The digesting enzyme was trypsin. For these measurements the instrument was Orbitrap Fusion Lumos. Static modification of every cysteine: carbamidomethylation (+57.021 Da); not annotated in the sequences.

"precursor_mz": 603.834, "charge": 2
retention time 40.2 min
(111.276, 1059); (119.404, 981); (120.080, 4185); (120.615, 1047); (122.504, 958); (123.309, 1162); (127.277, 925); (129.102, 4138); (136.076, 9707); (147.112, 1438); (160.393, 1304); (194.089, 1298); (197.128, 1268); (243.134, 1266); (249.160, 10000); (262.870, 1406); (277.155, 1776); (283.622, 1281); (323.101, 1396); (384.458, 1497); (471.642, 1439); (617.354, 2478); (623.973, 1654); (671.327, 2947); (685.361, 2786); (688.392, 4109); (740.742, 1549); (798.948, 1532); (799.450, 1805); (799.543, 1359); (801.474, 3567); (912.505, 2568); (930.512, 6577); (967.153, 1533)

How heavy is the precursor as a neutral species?
1205.653 Da, which is the difference m/z − 1.00728 multiplied by 2.

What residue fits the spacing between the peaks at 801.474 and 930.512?
Gap of 129.038 observed, consistent with residue mass 129.043 for glutamate (E).

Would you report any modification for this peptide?
No reportable modification.

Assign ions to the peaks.
y1 = 147.112, y5 = 617.354, y6 = 688.392, y7 = 801.474, y8 = 930.512, b2 = 277.155, y1-H2O = 129.102, y8-H2O = 912.505, a2 = 249.160, internal-LE = 243.134, Imm-Y = 136.076

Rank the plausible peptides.
YLEIADELIK
Confidence: 0.99

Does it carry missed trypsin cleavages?
Missed sites: 0.

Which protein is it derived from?
Aspartate racemase (Fjoh_2497, A5FH02), residues 178 to 187.

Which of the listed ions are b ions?
b2.